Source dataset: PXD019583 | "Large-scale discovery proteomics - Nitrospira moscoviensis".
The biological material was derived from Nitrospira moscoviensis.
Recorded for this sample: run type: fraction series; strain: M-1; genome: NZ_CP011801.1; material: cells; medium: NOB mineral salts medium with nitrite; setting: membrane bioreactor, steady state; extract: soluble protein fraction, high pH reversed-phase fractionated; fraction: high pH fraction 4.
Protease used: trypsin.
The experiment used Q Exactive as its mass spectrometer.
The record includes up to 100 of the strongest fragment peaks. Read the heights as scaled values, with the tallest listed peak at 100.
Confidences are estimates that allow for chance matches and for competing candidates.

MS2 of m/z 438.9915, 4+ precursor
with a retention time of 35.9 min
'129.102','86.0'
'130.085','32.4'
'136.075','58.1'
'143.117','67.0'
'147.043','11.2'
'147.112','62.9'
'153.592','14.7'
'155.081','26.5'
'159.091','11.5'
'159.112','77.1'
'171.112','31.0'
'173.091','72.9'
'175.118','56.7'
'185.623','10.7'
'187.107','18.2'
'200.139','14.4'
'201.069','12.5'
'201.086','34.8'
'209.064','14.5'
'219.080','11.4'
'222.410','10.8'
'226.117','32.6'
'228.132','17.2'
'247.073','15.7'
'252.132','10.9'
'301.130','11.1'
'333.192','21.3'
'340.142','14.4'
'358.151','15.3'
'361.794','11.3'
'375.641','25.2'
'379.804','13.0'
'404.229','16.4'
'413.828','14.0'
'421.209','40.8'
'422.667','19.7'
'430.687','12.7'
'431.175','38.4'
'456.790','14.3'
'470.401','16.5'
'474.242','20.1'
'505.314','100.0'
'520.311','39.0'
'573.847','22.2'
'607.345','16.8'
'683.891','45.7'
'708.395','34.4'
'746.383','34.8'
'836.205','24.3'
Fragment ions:
- y3 3+, 130.085
- immonium Y, 136.075
- a2, 173.091
- y1, 175.118
- b2, 201.086
- int. GYH, 358.151
- y8 2+, 456.790
- y9 2+, 505.314
- y10 2+, 573.847
- y12 2+, 683.891
Leading candidate: AESVGYHPQVILAGRR, 0.90
Formula: C77H125N25O22; Theoretical neutral mass: 1751.9431 Da; Precursor error: -3.5 ppm; Intensity explained: 32%; Cleavages seen: 7 of 15; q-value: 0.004; From protein: UDP-glucose/GDP-mannose dehydrogenase family protein (NITMOv2_3370, A0A0K2GGL3); Protein positions: 272-287; Taxon: Nitrospira moscoviensis